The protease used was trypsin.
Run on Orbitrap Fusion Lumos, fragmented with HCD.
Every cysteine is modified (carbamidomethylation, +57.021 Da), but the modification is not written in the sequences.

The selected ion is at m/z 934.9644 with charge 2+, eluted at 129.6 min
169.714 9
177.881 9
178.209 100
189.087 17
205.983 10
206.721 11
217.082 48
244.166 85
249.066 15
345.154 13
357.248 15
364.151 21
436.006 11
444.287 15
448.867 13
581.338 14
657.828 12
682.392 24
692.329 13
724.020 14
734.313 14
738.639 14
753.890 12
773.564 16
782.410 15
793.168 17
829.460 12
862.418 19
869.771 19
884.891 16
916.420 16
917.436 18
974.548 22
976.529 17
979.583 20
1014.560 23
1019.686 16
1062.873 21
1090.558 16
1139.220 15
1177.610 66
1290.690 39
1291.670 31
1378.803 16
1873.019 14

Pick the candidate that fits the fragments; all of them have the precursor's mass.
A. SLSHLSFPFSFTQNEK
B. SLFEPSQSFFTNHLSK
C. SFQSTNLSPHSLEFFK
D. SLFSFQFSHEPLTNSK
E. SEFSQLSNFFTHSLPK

Answer: E, SEFSQLSNFFTHSLPK. b and y ions with a match: 0 for A, 0 for B, 1 for C, 0 for D and 13 for E.

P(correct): 0.99
Labelled peaks: y2 244.166, y10 1177.610, b2 217.082, y11 1290.690, y6 682.392, b3 364.151, y8 976.529, a2 189.087, y9 1090.558, y3 357.248, y4 444.287, y5 581.338, b6 692.329, y7 829.460